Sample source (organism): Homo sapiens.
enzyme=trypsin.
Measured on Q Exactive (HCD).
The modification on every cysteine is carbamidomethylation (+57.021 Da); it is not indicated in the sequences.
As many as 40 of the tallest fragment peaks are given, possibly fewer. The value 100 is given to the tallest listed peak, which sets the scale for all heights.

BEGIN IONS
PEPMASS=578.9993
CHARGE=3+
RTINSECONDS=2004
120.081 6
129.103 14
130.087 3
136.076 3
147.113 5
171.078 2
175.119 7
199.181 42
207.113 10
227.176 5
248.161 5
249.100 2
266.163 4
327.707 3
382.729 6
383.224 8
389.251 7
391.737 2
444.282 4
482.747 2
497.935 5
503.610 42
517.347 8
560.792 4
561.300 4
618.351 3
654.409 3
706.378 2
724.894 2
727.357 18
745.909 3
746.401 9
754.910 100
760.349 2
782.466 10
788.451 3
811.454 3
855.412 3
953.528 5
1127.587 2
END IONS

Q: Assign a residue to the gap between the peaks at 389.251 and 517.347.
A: gap=128.096; residue=lysine (K); residue mass=128.095

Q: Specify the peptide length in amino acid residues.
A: Residues: 14.

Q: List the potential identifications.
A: LIPQRVMDQHKLTR
Match probability: 0.99
Other possibilities: -

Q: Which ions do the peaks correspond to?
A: 175.119 -> y(1), 389.251 -> y(3), 517.347 -> y(4), 654.409 -> y(5), 327.707 -> y(5)(2+), 782.466 -> y(6), 391.737 -> y(6)(2+), 706.378 -> y(11)(2+), 754.910 -> y(12)(2+), 503.610 -> y(12)(3+), 811.454 -> y(13)(2+), 227.176 -> b(2), 953.528 -> b(8), 382.729 -> y(6)-H2O(2+), 383.224 -> y(6)-NH3(2+), 745.909 -> y(12)-H2O(2+), 746.401 -> y(12)-NH3(2+), 199.181 -> a(2), 266.163 -> internal HK, 727.357 -> internal PQRVMD